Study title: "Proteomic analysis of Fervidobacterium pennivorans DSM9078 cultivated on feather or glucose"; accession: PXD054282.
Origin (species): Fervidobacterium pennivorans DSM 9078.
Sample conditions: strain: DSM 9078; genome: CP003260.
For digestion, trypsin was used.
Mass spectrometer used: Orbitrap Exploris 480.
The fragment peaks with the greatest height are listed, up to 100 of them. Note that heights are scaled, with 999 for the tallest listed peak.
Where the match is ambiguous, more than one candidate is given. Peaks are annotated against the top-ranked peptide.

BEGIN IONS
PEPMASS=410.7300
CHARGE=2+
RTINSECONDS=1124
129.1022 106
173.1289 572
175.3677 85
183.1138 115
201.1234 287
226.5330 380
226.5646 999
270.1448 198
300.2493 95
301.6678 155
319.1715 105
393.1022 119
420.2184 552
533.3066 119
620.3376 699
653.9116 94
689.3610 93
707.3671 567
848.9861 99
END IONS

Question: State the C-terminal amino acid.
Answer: Arginine [R].

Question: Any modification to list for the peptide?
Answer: No modification to report.

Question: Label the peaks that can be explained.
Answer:
y3 +SGR	319.1715
y4 +T	420.2184
y5 +I	533.3066
y6 +S	620.3376
y7 +S	707.3671
b2 +LS	201.1234
y6-H2O++	301.6678
y7-H2O	689.3610
b2-H2O	183.1138
b3-H2O	270.1448
a2	173.1289

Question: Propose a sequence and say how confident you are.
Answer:
1) LSSITSGR 99%

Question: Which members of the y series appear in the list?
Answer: y3, y4, y5, y6 and y7.